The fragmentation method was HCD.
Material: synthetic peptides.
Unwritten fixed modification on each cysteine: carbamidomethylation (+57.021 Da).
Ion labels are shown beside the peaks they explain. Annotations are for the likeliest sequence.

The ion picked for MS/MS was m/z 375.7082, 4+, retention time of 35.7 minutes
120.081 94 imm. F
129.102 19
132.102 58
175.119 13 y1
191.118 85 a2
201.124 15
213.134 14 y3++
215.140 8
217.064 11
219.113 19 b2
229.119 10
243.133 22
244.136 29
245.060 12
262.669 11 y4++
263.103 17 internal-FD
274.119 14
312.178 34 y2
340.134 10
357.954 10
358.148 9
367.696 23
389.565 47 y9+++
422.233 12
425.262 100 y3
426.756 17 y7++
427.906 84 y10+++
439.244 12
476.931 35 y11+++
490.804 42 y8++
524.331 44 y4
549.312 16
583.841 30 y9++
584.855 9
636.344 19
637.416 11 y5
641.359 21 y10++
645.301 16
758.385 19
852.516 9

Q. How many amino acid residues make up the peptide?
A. It has 12 residues.

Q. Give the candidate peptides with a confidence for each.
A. AFDWKSQLVIHR (near certain)

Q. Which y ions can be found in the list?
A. y1, y2, y3, y4, y5, y7, y8, y9, y10 and y11.